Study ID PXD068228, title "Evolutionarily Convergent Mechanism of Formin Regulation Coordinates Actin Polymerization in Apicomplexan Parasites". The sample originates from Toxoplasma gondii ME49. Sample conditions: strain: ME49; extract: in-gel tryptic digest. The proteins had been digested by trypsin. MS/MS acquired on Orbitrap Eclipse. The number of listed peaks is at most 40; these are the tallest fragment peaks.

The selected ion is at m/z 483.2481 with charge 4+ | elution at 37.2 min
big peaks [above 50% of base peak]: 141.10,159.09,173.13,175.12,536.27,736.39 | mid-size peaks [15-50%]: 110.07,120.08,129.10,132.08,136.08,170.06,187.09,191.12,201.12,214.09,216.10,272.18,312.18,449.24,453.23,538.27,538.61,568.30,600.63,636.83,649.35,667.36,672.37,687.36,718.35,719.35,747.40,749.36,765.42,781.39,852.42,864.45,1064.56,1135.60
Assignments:
y1 +R	175.12
y2 +H	312.18
y3 +H	449.24
y4 +S	536.27
y5 +L	649.35
y6 +S	736.39
y7 +Q	864.45
y9 +SL	1064.56
y10 +A	1135.60
y10++	568.30
y11++ +H	636.83
y12++ +T	687.36
a2	272.18
internal-SL-CO	173.13
internal-SL	201.12
imm(H)	110.07
imm(W)	159.09
Sequence: LWEQTHASLQSLSHHR
Conf.: 0.98
Alternative assignments: none close
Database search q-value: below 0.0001
From protein: Transmembrane protein (TGME49_226690, S8G627)
Residues: 542-557
Organism: Toxoplasma gondii
Measured neutral mass: 1928.963 Da